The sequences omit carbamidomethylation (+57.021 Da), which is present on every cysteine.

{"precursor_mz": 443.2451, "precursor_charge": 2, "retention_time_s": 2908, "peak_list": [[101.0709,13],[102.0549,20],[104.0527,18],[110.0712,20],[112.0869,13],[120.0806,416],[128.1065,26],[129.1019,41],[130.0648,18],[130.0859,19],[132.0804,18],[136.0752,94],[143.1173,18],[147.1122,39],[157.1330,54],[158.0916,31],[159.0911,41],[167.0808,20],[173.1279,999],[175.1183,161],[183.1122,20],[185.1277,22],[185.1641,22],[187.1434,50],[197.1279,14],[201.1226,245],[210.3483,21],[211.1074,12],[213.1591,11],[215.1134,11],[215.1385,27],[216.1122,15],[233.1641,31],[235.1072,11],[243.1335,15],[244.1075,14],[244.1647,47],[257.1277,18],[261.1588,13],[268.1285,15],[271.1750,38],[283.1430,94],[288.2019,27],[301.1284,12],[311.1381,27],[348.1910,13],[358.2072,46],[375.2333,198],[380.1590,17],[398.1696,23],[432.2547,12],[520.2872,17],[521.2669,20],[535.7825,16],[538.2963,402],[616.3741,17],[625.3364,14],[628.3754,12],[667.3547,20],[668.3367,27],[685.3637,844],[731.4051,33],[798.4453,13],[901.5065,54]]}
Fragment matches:
mz,ion
175.1183,y1 +R
288.2019,y2 +L
375.2333,y3 +S
538.2963,y4 +Y
685.3637,y5 +F
798.4453,y6 +L
201.1226,b2 +SL
348.1910,b3 +F
158.0916,y1-NH3
271.1750,y2-NH3
358.2072,y3-NH3
520.2872,y4-H2O
521.2669,y4-NH3
667.3547,y5-H2O
668.3367,y5-NH3
183.1122,b2-H2O
173.1279,a2
233.1641,LF-CO internal
261.1588,LF internal
283.1430,FY-CO internal
311.1381,FY internal
380.1590,FYS-H2O internal
398.1696,FYS internal
112.0869,imm(R-NH3)
120.0806,imm(F)
136.0752,imm(Y)
First choice: SLFYSLR (99%)
Calculated monoisotopic mass: 884.4756 Da
Matched intensity: 82%
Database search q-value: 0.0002
Protein match: Trichohyalin-like (LOC116294146, A0A6P8HY01)
Residues whose order the peaks leave open: none

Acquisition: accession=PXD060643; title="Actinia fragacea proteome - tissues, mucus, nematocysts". The origin of the sample is Actinia fragacea. Recorded for this sample: material: nematocysts; extract: SDT buffer protein extract, trypsin digest. Protease for the digest: trypsin. Data were collected on Q Exactive HF.